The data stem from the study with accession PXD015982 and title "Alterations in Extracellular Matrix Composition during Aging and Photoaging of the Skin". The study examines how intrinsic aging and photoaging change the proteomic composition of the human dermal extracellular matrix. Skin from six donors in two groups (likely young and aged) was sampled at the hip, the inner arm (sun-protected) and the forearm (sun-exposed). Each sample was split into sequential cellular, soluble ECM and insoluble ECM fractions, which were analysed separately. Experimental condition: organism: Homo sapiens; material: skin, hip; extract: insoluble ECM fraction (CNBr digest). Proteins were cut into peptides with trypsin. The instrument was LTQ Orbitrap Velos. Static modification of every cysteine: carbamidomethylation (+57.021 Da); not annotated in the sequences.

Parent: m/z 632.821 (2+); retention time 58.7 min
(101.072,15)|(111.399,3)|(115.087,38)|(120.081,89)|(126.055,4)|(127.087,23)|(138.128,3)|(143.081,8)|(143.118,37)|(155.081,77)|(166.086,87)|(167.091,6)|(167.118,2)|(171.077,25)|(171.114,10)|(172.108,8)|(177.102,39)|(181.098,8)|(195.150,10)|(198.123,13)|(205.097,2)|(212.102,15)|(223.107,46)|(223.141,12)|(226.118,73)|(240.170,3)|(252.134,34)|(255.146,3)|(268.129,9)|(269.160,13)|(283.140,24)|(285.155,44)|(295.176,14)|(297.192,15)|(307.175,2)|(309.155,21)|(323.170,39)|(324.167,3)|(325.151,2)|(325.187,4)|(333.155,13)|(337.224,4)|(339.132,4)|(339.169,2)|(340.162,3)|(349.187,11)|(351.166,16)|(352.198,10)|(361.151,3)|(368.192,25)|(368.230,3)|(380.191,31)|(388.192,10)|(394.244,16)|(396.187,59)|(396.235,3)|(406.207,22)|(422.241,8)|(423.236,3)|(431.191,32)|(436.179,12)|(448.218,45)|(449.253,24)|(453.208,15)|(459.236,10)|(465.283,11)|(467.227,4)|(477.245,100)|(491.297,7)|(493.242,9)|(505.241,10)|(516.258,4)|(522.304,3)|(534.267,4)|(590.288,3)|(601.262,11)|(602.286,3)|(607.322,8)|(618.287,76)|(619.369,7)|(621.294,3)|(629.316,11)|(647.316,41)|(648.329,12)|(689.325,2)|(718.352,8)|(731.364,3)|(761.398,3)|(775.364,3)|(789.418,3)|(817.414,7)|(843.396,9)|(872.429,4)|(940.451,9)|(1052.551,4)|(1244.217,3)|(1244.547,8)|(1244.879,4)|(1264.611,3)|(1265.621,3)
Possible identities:
* GIPGPPGSPGPQGF [very strong]
Bond coverage: 10 of 13; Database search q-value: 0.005; Observed mass: 1263.627 Da; Residues the ladder does not order: G1-I2, P3-G4, P6-G7
Assignments: imm. F at 120.08 | y1 at 166.09 | internal-PGSPG at 396.19 | y2 at 223.11 | y4 at 448.22 | a2 at 143.12 | internal-PGP at 252.13 | y4-NH3 at 431.19 | internal-PGPQ at 380.19 | internal-GPQ at 283.14 | internal-PGPPG at 406.21 | internal-GPPG at 309.16 | a5 at 394.24 | y3 at 351.17 | imm. Q at 101.07 | a4 at 297.19 | y3-H2O at 333.16 | internal-PGPP at 349.19 | y5 at 505.24 | b2 at 171.11 | internal-PGPPGS at 493.24 | y9 at 843.40 | y10 at 940.45 | b5 at 422.24 | b10 at 817.41 | y1 13C at 167.09 | b4 at 325.19 | internal-GPQG at 340.16 | a3 at 240.17 | y6 at 602.29 | b4-H2O at 307.18 | internal-PPGS at 339.17 | y7 at 689.33 | y2-H2O at 205.10